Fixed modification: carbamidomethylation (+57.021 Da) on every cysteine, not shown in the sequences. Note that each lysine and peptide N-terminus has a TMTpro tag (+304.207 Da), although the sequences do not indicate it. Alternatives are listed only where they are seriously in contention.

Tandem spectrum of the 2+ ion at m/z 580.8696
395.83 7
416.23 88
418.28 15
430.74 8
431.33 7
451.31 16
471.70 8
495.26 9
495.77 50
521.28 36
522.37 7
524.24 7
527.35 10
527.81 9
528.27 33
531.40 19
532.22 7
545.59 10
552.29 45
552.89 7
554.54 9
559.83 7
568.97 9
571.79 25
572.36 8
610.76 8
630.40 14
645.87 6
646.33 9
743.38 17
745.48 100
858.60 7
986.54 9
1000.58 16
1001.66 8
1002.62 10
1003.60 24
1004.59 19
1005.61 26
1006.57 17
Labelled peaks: 416.23 y3 +LQR; 630.40 y5 +DV; 743.38 y6 +L; 418.28 b1 +I; 531.40 b2 +L; 646.33 b3 +D; 745.48 b4 +V; 858.60 b5 +L; 986.54 b6 +Q; 571.79 p-H2O²⁺; 532.22 b2+i
Candidates:
#1 ILDVLQR | very high, 98%
Elemental formula: C46[13C]7H94N12[15N]2O14; Mass error: -0.3 ppm; Matched intensity: 41%; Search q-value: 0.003; From protein: Leucine-responsive regulatory protein, regulator for leucine (Or lrp) regulon and high-affinity branched-chain amino acid transport system (KY5_0429, A0A291Q1R0); Organism: Streptomyces formicae; Neutral mass: 1159.725 Da

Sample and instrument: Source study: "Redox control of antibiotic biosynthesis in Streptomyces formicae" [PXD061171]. This one is from Streptomyces formicae. Sample details: material: whole-cell biomass; medium: SFM agar; time: 5 days growth. Peptides were generated by digestion with trypsin. Mass spectrometer: Orbitrap Eclipse. Fragmentation method: CID. Fragment masses are of low resolution, good to about 0.5 m/z.